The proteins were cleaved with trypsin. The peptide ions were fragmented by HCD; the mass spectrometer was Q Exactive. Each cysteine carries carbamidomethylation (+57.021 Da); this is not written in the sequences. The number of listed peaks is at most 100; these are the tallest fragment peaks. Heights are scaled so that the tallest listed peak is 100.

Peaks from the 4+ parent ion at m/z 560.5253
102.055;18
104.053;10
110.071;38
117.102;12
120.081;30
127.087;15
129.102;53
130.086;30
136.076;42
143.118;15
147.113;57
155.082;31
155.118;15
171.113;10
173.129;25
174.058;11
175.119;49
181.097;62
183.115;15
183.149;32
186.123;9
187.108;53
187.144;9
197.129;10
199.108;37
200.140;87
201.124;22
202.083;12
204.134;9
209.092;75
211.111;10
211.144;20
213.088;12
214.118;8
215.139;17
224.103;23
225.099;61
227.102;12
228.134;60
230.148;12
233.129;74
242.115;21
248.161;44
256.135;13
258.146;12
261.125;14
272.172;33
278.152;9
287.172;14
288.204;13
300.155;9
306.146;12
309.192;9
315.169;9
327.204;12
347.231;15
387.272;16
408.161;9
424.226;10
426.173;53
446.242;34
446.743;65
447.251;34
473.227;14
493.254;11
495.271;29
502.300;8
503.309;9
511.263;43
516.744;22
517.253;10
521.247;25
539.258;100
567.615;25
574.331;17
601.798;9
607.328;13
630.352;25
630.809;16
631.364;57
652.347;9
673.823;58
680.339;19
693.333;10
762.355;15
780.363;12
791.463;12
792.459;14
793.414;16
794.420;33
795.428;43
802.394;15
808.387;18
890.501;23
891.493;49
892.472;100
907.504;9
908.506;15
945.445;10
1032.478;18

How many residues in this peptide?
It contains 23 residues.

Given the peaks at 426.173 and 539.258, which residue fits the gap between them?
A gap of 113.085 fits leucine or isoleucine (L/I), residue mass 113.084.

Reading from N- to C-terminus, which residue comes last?
It is lysine (K).

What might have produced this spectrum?
SHSGGIPGSLSGGISHNSMEVTK, probability 99%

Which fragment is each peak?
E immonium	102.055
M immonium	104.053
H immonium	110.071
y1-H2O+	129.102
y1-NH3+	130.086
y1+	147.113
int. SGG	202.083
int. PGS-H2O	224.103
b2+	225.099
int. GGI	228.134
y2-H2O+	230.148
int. PGS	242.115
y2+	248.161
int. GSL	258.146
b6-H2O++	261.125
int. SGGI	315.169
y3+	347.231
b5-H2O+	408.161
b5+	426.173
y8++	473.227
a6+	511.263
y9++	516.744
b6-H2O+	521.247
b6+	539.258
y17+++	567.615
y11++	601.798
y13++	673.823
b8+	693.333
b9-H2O+	762.355
b9+	780.363
y16++	802.394
y7+	808.387
y8+	945.445
y9+	1032.478

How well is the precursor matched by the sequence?
+1.0 ppm, based on a calculated m/z of 560.5247.

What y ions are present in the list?
y1, y2, y3, y7, y8, y9, y11, y13, y16 and y17.

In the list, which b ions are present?
b2, b5, b6, b8 and b9.

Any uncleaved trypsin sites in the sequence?
None present.